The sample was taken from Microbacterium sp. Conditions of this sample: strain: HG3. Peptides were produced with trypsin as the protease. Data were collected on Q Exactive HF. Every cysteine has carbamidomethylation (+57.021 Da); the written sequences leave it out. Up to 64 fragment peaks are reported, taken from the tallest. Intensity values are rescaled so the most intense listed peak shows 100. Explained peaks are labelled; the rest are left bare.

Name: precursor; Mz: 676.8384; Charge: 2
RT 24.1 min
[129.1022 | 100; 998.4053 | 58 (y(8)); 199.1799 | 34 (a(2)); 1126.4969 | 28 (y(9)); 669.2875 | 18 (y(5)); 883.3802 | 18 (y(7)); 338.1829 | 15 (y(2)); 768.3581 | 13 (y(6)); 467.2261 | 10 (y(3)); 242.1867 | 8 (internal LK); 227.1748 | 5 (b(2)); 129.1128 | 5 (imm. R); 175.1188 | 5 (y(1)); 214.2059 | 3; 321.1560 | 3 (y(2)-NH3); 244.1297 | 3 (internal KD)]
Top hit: LLKDDVSDEYR, 0.50; else LIKDDVSDEYR, 0.50
Precursor neutral mass: 1351.662 Da